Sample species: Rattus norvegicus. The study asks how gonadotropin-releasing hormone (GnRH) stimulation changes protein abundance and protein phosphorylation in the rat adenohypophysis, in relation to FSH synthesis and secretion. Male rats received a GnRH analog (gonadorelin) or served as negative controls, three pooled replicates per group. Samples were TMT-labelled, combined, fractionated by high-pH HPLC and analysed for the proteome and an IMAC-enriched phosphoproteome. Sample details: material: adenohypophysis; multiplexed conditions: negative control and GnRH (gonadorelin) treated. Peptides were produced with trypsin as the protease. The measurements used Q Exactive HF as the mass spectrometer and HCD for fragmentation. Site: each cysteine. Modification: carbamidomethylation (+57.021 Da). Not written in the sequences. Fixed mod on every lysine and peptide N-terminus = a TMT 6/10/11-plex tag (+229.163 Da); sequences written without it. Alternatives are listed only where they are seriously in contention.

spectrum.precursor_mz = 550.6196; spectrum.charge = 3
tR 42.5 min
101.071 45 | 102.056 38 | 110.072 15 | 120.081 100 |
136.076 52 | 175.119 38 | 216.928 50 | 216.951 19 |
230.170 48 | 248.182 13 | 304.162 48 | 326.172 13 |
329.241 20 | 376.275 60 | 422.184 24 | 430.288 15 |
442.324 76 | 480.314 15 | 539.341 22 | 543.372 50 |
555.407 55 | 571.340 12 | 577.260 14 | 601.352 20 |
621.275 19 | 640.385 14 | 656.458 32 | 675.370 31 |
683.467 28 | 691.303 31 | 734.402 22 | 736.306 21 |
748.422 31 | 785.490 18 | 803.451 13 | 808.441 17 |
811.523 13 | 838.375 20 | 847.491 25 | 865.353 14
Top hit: LSLLEEDAQSCR
Reliability: high, 99%
Alternatives: none in contention
Calculated mass: 1648.8293 Da
Protein: MMS19 nucleotide excision repair protein (Mms19, M0R6T4)
Fragment annotation: 101.071 Q immonium, 102.056 E immonium, 175.119 y1, 230.170 cleaved tag, 422.184 y3, 430.288 b2, 543.372 b3, 621.275 y5, 656.458 b4, 736.306 y6, 785.490 b5, 865.353 y7